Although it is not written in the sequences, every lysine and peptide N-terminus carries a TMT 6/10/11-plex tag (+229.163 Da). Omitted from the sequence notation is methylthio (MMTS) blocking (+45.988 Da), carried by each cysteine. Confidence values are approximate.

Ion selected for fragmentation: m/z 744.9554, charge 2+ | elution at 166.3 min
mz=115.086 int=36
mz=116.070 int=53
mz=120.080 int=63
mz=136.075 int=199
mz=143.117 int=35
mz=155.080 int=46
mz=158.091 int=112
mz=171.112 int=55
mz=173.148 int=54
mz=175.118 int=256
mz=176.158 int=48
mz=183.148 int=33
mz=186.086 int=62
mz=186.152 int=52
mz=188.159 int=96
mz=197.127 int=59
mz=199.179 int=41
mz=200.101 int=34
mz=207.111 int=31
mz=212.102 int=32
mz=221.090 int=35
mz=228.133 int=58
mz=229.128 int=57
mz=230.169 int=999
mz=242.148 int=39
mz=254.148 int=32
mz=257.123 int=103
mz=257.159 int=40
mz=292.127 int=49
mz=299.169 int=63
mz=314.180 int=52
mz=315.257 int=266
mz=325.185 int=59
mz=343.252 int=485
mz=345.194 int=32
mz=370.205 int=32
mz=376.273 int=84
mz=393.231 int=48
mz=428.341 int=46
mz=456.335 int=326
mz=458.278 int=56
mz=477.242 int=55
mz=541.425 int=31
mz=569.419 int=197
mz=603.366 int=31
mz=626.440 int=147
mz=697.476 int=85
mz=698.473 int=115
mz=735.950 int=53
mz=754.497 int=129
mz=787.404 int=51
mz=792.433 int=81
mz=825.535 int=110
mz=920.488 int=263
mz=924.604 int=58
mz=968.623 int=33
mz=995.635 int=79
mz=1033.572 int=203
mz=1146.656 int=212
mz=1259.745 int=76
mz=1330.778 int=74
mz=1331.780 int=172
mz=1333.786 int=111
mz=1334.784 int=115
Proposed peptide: LLLGAGAVAYGVR - very high, 99%
PTMs: only the fixed ones | Theoretical neutral mass: 1487.9027 Da | Matched intensity: 73% | Bonds covered: 10 of 12 | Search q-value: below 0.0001 | Neutral mass: 1487.896 Da | Order not shown by the fragments: Y10-V12
Ions assigned:
- Imm-Y, 136.075
- LG-CO internal, 143.117
- y1-NH3, 158.091
- LG internal, 171.112
- y1, 175.118
- GAG internal, 186.086
- AGA internal, 200.101
- YG internal, 221.090
- GAV internal, 228.133
- intact tag, 230.169
- LGA internal, 242.148
- GAGA internal, 257.123
- y2-NH3, 257.159
- AYG internal, 292.127
- LGAG internal, 299.169
- y3-NH3, 314.180
- a1, 315.257
- b1, 343.252
- a2, 428.341
- b2, 456.335
- y4-NH3, 477.242
- a3, 541.425
- b3, 569.419
- b4, 626.440
- b5, 697.476
- prec-H2O^2, 735.950
- b6, 754.497
- y8, 792.433
- b7, 825.535
- y10, 920.488
- b8, 924.604
- b9, 995.635
- y11, 1033.572
- y12, 1146.656

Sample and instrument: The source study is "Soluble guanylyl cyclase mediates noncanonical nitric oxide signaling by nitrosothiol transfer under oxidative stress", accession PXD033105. The study covers Mus musculus and Rattus norvegicus. Proteins were proteolysed with trypsin. Instrument = Q Exactive HF.